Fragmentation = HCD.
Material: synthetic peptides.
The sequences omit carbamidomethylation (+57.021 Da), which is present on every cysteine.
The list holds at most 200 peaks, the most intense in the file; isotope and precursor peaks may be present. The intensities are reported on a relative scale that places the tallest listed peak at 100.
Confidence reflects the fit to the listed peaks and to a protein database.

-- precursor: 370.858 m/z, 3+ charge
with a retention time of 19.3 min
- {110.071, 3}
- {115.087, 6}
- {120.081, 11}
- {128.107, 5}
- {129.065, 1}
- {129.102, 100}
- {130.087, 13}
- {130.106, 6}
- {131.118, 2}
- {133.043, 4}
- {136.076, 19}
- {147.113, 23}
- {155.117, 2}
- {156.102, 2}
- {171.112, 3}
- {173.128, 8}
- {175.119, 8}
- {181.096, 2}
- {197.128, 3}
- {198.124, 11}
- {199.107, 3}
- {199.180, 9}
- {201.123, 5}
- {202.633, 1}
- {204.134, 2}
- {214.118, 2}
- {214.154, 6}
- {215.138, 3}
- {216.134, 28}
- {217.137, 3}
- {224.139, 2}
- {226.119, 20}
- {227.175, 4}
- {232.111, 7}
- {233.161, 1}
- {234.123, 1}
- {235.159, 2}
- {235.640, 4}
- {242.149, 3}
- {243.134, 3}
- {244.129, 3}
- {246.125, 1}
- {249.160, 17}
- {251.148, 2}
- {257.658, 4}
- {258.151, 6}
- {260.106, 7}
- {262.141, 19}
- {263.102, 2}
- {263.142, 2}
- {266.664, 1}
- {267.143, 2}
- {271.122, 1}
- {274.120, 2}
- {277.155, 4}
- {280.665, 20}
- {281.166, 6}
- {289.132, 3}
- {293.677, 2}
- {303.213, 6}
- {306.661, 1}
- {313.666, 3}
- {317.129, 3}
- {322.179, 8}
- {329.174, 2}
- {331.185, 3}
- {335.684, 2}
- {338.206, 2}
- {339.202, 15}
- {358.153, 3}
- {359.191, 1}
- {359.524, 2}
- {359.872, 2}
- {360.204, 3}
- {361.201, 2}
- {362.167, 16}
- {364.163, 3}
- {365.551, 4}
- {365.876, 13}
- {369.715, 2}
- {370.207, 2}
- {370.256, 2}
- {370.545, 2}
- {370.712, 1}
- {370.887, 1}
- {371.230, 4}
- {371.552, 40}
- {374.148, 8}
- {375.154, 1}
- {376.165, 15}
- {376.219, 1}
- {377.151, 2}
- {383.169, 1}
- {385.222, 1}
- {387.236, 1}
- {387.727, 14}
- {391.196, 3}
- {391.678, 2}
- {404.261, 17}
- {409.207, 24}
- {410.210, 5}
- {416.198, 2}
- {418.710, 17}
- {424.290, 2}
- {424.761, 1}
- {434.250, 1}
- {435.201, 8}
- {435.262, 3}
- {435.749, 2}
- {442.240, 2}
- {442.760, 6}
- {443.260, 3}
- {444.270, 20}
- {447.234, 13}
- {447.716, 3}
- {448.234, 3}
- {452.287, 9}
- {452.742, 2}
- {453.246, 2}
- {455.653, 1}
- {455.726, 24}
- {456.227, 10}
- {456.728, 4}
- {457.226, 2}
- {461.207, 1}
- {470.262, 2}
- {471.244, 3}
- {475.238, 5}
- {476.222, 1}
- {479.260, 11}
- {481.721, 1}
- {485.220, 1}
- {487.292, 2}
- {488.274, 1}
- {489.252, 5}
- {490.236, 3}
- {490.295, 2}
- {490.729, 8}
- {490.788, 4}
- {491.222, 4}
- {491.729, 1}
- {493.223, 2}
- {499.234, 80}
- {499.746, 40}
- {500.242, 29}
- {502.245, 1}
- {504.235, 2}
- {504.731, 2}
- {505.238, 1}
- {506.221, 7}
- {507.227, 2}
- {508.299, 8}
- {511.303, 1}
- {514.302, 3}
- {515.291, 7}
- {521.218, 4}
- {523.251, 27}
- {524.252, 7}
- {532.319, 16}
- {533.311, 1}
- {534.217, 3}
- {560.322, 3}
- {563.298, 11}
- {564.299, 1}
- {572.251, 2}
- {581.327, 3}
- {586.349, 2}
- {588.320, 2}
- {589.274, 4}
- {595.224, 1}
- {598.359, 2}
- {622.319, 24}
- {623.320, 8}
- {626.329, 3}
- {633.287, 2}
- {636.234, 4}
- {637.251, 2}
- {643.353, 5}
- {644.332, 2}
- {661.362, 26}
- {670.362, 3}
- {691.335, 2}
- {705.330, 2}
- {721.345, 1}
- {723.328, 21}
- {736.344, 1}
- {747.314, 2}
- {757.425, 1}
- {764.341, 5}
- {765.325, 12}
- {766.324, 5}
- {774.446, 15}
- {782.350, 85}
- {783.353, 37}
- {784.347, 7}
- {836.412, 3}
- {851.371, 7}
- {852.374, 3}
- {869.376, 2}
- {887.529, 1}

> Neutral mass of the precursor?
The expression (m/z − 1.00728) × 3 evaluates to 1109.552 Da.

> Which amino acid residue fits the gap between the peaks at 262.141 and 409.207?
The match is phenylalanine (F): gap 147.066, residue mass 147.068.

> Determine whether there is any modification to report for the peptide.
No, none.

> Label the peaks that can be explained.
120.08 immonium F | 129.10 y1-H2O | 130.09 y1-NH3 | 130.11 y1-H2O+i | 133.04 immonium C(cam) | 147.11 y1 | 173.13 a2 | 201.12 b2 | 244.13 y2-H2O | 262.14 y2 | 263.14 y2+i | 358.15 int. SKC-H2O | 374.15 int. CVN | 375.15 int. CVN+i | 376.17 int. SKC | 383.17 y6-NH3^2 | 391.20 y3-H2O | 391.68 y6^2 | 409.21 y3 | 410.21 y3+i | 455.73 y7^2 | 456.23 y7^2+i | 456.73 y7^2+2i | 457.23 y7^2+3i | 489.25 b4 | 490.24 y8-H2O^2 | 490.73 y8-NH3^2 | 502.25 int. KCVN | 505.24 y4-H2O | 506.22 y4-NH3 | 507.23 y4-NH3+i | 521.22 int. CVNF | 523.25 y4 | 524.25 y4+i | 560.32 a5 | 588.32 b5 | 622.32 y5 | 623.32 y5+i | 764.34 y6-H2O | 765.33 y6-NH3 | 766.32 y6-NH3+i | 782.35 y6 | 783.35 y6+i

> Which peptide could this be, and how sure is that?
LSKCVNFDK
ID confidence: confident
Could also be: none found